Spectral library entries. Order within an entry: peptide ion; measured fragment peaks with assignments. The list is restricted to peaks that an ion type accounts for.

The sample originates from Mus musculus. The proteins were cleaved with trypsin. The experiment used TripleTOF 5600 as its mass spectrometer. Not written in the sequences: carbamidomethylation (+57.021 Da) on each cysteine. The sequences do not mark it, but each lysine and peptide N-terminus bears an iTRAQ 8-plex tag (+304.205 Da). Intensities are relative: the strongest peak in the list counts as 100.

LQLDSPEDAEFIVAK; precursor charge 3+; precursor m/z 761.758
342.130 83 int(PED)
418.297 61 b(1)
451.312 100 y(1)
522.349 69 y(2)
546.347 66 b(2)
621.426 65 y(3)
734.508 26 y(4)
774.474 53 b(4)
843.491 19 b(5)-H2O
861.509 55 b(5)
881.568 29 y(5)
1402.707 21 b(10)
Probability correct: 99%

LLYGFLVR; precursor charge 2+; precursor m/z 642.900
136.076 24 imm Y
158.093 20 y(1)-NH3
175.119 59 y(1)
368.161 21 int(YGF)
418.296 100 b(1)
531.376 29 b(2)
591.356 25 y(5)
751.469 22 b(4)
754.417 65 y(6)
898.535 33 b(5)
Probability correct: 99%

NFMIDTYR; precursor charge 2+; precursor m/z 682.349
136.077 25 imm Y
158.091 19 y(1)-NH3
175.118 61 y(1)
419.253 73 b(1)
439.232 100 y(3)
538.326 14 a(2)
566.325 31 b(2)
673.839 16 p-NH3++
697.357 19 b(3)
798.375 18 y(6)
925.473 35 b(5)
945.445 46 y(7)
Probability correct: 99%

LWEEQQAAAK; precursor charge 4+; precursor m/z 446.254
101.071 12 imm Q
159.092 68 imm W
305.210 32 intact tag
418.294 92 b(1)
451.316 100 y(1)
522.354 49 y(2)
593.392 20 y(3)
604.372 36 b(2)
664.422 12 y(4)
862.456 13 b(4)
Probability correct: 99%